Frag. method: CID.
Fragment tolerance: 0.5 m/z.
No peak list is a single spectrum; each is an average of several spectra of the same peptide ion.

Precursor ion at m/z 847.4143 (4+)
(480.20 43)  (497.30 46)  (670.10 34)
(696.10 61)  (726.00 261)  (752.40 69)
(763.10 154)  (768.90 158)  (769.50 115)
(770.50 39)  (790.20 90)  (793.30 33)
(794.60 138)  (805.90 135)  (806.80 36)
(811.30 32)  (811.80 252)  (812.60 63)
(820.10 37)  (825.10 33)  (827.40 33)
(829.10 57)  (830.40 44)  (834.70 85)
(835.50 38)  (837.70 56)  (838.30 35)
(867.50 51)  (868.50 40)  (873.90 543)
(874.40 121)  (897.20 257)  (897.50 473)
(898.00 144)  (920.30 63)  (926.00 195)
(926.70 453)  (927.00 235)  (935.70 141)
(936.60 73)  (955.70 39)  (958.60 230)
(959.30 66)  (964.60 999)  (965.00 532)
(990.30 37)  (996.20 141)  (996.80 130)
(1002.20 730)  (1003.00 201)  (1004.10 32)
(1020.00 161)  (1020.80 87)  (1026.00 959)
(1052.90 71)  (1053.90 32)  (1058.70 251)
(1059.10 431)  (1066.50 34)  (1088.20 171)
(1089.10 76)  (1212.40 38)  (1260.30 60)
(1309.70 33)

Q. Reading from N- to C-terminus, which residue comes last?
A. It is lysine (K).

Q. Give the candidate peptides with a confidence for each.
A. VNVALNSAVSQEPAHPVGPESHGEIMMTDLEK
Certainty: 99%

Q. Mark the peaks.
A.
867.50 → y7
935.70 → y17^2
1088.20 → y20^2
726.00 → y20^3
768.90 → y21^3
1260.30 → y23^2
873.90 → y24^3
897.50 → y25^3
964.60 → y27^3
1002.20 → y28^3
1058.70 → y30^3
497.30 → b5
769.50 → b8
955.70 → b10
480.20 → b5-NH3
752.40 → b8-NH3
1066.50 → b11-NH3
770.50 → b8 iso1

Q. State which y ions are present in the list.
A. y7, y17, y20, y21, y23, y24, y25, y27, y28 and y30.